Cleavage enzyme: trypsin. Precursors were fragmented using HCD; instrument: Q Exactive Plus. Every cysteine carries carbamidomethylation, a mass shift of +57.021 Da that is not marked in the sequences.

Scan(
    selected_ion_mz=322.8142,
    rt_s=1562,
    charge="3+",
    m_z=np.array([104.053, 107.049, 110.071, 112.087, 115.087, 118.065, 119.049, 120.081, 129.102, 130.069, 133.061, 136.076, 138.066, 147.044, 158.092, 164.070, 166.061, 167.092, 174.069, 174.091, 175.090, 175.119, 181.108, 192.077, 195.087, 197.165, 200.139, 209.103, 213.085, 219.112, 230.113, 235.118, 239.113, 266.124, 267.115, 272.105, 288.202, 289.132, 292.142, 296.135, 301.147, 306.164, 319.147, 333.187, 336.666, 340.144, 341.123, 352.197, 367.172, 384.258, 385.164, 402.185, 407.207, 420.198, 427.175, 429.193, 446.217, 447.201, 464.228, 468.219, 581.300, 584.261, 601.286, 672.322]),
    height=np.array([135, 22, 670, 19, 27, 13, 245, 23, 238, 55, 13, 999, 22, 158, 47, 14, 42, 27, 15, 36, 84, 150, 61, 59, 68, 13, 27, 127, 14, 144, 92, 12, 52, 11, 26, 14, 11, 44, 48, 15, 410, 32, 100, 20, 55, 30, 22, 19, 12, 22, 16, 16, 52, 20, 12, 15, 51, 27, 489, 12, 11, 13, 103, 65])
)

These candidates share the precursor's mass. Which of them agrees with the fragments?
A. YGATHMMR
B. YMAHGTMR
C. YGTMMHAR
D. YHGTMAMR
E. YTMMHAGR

Select B (YMAHGTMR).

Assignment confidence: secure, 99%
Peak annotations: imm(M) 104.053, imm(H) 110.071, imm(R-NH3) 112.087, imm(Y) 136.076, y1-NH3 158.092, int(HG-CO) 167.092, y1 175.119, int(AH-CO) 181.108, int(HG) 195.087, int(AH) 209.103, int(AHG) 266.124, a2 267.115, y2-NH3 289.132, y5-H2O 2+ 292.142, int(HGT) 296.135, y5 2+ 301.147, y6 2+ 336.666, int(MAH) 340.144, int(AHGT) 367.172, y7 2+ 402.185, y3 407.207, int(HGTM) 427.175, y4-H2O 446.217, y4-NH3 447.201, y4 464.228, y5-NH3 584.261, y5 601.286, y6 672.322